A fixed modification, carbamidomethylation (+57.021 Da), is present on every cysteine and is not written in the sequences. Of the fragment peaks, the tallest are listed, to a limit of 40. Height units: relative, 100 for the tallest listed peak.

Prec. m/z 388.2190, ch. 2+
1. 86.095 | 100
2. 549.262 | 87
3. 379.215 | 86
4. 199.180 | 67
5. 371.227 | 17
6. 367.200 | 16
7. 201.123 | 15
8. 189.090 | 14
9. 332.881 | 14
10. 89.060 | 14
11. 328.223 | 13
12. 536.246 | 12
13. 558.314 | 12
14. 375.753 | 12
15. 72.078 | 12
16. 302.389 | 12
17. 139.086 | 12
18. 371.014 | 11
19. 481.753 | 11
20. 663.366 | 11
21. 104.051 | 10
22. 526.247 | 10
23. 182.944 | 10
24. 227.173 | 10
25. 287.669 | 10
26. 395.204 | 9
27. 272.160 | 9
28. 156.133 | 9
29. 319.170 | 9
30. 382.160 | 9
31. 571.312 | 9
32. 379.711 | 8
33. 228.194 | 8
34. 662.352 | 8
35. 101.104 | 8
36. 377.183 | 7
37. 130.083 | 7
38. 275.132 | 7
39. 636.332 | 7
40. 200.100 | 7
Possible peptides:
#1 ILTEGSR (0.40)
#2 LITEGSR (0.40)
#3 anything else (0.20)
These differ only by I and L, which have the same mass.
Measured neutral mass: 774.423 Da
Matched peaks under the best match:
imm(L/I) 86.10
a2 199.18
b2 227.17
y5++ 275.13
y3 319.17
b3 328.22
precursor-H2O++ 379.22
precursor-NH3++ 379.71
y5 549.26
y6 662.35

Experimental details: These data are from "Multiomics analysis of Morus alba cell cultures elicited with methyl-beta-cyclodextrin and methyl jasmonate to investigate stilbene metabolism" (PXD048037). Sample from Morus alba. The sample: material: suspension culture cells; extract: total protein, phenol extraction, tryptic digest; time: 72 h. The proteins underwent trypsin digestion. Data were collected with CID fragmentation on 6550 iFunnel Q-TOF LC/MS.